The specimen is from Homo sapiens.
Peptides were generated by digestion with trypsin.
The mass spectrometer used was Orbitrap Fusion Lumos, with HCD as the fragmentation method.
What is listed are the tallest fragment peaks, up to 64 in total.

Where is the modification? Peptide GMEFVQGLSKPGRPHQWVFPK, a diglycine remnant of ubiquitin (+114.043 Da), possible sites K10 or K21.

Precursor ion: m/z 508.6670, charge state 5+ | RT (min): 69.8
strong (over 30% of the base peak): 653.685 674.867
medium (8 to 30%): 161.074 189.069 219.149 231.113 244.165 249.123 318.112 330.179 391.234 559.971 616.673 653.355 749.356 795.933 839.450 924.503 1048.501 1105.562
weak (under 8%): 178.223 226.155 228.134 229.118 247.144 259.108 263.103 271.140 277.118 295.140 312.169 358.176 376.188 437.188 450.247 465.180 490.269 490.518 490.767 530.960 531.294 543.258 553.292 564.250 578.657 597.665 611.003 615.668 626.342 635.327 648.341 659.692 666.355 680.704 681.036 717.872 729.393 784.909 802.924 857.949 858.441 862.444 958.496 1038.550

Assigned site K10: GMEFVQGLSK[+114.0429]PGRPHQWVFPK. Take y2+ at 244.165, y3+ at 391.234 and y11++ at 674.867: this evidence fits K10 and not K21.

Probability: 99%
Assigned peaks: 161.07 -> a2+ | 189.07 -> b2+ | 219.15 -> internal FV-CO | 226.16 -> y2-H2O+ | 228.13 -> internal VQ | 244.17 -> y2+ | 247.14 -> internal FV | 249.12 -> internal EF-CO | 259.11 -> internal EF-H2O | 277.12 -> internal EF | 318.11 -> b3+ | 330.18 -> y5-NH3++ | 358.18 -> internal EFV-H2O | 376.19 -> internal EFV | 391.23 -> y3+ | 437.19 -> a4+ | 450.25 -> y11+++ | 465.18 -> b4+ | 530.96 -> y12+++ | 531.29 -> y12+++ iso1 | 559.97 -> y13+++ | 564.25 -> b5+ | 597.67 -> y14+++ | 616.67 -> y15+++ | 626.34 -> y10++ | 666.36 -> y11-NH3++ | 674.87 -> y11++ | 795.93 -> y12++ | 839.45 -> y13++ | 924.50 -> y15++ | 1038.55 -> y8+